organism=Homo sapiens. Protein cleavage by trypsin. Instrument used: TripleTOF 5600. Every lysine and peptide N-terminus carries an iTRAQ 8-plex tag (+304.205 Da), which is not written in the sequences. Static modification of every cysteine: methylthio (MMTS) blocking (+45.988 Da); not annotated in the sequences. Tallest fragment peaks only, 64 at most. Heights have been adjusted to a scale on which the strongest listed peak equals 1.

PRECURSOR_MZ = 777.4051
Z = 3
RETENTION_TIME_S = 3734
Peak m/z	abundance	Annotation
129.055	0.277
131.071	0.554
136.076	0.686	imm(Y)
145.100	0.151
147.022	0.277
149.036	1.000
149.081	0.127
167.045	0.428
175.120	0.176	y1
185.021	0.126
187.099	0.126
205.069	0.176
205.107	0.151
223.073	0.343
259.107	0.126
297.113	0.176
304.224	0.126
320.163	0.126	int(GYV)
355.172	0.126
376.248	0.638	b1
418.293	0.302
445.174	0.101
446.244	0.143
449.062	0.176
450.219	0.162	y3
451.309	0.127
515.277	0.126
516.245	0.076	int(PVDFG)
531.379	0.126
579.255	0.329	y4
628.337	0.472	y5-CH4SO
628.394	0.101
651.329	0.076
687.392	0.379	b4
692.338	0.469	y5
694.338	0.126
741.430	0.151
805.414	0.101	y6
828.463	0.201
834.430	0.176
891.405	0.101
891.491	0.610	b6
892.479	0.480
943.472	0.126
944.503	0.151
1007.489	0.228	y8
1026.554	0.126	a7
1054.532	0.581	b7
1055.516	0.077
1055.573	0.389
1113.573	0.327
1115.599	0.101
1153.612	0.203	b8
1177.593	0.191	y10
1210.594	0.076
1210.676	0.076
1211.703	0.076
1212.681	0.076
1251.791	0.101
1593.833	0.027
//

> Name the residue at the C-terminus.
R, arginine.

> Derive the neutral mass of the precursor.
2329.193 Da. Working: subtract the proton mass 1.00728 from the m/z, then multiply by 3.

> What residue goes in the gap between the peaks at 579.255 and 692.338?
The step is 113.083; leucine or isoleucine (L/I) has residue mass 113.084 and matches it.

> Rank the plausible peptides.
APVDFGYVGIDSILEQM[+15.9949]R
Match probability: 99%